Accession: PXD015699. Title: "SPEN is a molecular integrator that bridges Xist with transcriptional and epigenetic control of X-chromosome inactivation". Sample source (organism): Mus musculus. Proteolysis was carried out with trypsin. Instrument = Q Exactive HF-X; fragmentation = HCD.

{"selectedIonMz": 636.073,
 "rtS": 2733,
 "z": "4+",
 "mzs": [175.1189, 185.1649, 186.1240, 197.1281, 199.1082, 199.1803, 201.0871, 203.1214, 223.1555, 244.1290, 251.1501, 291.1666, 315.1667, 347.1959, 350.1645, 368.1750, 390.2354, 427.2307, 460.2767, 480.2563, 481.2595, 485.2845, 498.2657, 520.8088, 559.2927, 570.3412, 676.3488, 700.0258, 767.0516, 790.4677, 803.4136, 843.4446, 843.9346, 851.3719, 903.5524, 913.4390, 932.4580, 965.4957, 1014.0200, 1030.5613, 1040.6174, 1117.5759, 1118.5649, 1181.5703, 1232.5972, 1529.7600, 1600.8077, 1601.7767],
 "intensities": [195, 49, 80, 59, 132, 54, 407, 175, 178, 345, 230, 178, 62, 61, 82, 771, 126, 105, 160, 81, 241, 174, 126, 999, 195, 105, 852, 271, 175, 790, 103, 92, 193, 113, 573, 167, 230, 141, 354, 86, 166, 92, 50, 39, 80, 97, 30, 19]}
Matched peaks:
- y3 +AEK, 347.1959
- y4 +L, 460.2767
- y7 +DLD, 803.4136
- y8 +E, 932.4580
- y10 +GK, 1117.5759
- y10^2+, 559.2927
- y11 +D, 1232.5972
- y14 +PSI, 1529.7600
- y15 +A, 1600.8077
- y19^2+, 965.4957
- y20^2+ +P, 1014.0200
- y20^3+, 676.3488
- y21^3+ +A, 700.0258
- b3 +SGV, 244.1290
- b4 +A, 315.1667
- int(PGGSK), 427.2307
- int(PGGSKA), 498.2657
ID: SGVAEAPGGSKAPSIDGKEDLDLAEK
Match probability: 99%
Competing matches: none close
PTMs: none | Formula: C107H177N29O42 | Cleavages seen: 13 of 25 | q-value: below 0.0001 | Source protein: Bromodomain-containing protein 8 (Brd8, Q8R3B7) | Residues: 447-472 | Organism: Mus musculus | Observed mass: 2540.263 Da | Order not shown by the fragments: S1-V3, G8-K11, P13-I15, G17-K18, D20-D22, A24-K26
Likely also present: MVHILTSVVGSK, 2+, precursor 635.86. Ions: y3 291.1666, b3 368.1750, y4 390.2354, b4 481.2595, y8 790.4677, y9 903.5524, y10 1040.6174